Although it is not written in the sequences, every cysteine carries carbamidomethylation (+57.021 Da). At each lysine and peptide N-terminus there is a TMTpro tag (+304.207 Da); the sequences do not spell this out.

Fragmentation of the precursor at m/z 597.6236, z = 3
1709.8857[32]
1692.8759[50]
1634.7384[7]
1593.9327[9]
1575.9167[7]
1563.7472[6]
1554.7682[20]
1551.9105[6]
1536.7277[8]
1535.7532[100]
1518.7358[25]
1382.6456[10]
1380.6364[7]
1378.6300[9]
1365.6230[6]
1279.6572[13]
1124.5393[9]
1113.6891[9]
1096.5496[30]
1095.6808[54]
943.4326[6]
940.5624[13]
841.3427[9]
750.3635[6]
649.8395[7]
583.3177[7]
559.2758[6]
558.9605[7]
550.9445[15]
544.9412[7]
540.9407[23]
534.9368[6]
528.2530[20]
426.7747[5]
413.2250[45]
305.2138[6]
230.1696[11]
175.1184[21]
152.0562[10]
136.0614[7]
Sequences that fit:
1) KDS[Phospho]EDDHTR (prob. 0.99)
Theoretical neutral mass: 1789.8493 Da | Precursor error: -0.2 ppm | Share of listed intensity explained: 19% | Bonds covered: 4 of 8 | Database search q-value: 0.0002 | Protein match: NHS-like protein 1 (Nhsl1, Q8CAF4) | Species: Mus musculus | Measured neutral mass: 1789.849 Da | Residues the ladder does not order: K1-D2, S3-D5, H7-T8
Peak assignments: 175.1184 y1, 305.2138 tag ion, 413.2250 y3, 426.7747 b2(2+), 528.2530 y4, 583.3177 b5-98(2+), 841.3427 y7-98, 1378.6300 b6

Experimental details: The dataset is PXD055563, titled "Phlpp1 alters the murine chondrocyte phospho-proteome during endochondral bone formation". The sample derives from Mus musculus. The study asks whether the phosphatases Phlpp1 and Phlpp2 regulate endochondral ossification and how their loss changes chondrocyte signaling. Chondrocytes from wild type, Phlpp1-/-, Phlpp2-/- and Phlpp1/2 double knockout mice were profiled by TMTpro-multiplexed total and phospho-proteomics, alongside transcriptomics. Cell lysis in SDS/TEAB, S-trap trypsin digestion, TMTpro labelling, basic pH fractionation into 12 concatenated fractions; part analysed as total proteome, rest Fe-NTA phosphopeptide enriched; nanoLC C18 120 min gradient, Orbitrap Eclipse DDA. The sample: material: chondrocytes; extract: phosphopeptide enriched (Fe-NTA); fraction: 03. The peptides result from digestion with trypsin.